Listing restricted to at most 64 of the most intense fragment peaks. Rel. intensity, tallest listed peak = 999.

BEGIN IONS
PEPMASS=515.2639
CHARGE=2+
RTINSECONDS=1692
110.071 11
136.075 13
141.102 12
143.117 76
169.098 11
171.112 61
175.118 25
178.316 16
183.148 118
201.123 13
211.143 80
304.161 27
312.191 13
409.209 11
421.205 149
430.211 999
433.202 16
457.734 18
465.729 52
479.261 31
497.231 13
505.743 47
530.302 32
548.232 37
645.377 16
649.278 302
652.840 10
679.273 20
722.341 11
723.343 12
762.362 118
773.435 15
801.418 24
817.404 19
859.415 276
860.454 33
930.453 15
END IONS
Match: VAPLTDEER
Confidence in the match: confident, 99%
Alternatives: -
PTMs: none
Intensity explained: 87%
Cleavages seen: 8 of 8
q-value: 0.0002
Observed mass: 1028.513 Da
Annotation: {"430.21": "y7++", "649.28": "y5+", "859.42": "y7+", "421.21": "y7-H2O++", "762.36": "y6+", "183.15": "internal PL-CO", "211.14": "internal PL", "143.12": "a2+", "171.11": "b2+", "465.73": "y8++", "548.23": "y4+", "304.16": "y2+", "175.12": "y1+", "433.20": "y3+", "930.45": "y8+", "312.19": "internal PLT", "141.10": "internal AP-CO", "169.10": "internal AP"}

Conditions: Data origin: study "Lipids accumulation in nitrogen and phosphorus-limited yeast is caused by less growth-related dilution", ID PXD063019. Species in the dataset: Yarrowia lipolytica and Rhodotorula toruloides. Sample conditions: strain: IFO0880; material: cells; method: label-free data-dependent acquisition, Orbitrap Fusion Lumos. Digestion protease: trypsin. The data were collected using HCD fragmentation.